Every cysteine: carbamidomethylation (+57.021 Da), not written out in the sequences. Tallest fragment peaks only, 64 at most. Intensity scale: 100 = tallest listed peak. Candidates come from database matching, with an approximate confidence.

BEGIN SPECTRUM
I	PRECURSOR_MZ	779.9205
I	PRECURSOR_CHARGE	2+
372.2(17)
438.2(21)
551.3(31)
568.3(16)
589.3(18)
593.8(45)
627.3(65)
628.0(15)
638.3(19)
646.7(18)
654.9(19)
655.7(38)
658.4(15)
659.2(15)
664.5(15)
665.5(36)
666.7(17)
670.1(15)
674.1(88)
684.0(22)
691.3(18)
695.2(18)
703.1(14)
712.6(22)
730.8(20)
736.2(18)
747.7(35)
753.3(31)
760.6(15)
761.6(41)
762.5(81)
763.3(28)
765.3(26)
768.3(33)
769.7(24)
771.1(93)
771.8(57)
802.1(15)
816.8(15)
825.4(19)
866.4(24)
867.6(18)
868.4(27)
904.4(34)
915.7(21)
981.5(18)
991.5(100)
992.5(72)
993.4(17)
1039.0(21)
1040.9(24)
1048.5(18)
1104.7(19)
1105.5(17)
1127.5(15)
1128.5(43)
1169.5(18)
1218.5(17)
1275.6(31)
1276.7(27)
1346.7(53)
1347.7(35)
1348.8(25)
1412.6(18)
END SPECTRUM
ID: VIAGNLSEEEVTGLK - possible, 55%; else VIAGNLSEEEISGLK - possible, 45%
More than one sequence is compatible with the scan.
Precursor neutral mass: 1557.826 Da
Peaks accounted for for the first candidate:
ion	m/z
b5-NH3	438.2
b6-NH3	551.3
b6	568.3
b7-NH3 or y12++	638.3
y13++	674.1
parent-H2O++	771.1
y8	904.4
y9	991.5
y9 M+1	992.5
y10	1104.7
y11	1218.5
y12	1275.6
y12 M+1	1276.7
y13	1346.7
y13 M+1	1347.7
b14	1412.6

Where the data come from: Sample: Ceratopteris richardii. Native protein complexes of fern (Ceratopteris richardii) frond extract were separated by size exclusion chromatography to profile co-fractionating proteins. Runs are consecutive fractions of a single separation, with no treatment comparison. Sample details: run type: fraction series; material: frond extract; extract: native extract, size exclusion chromatography. Digest: trypsin. Measurements were performed with Orbitrap Fusion as the instrument. Fragment masses are of low resolution, good to about 0.5 m/z.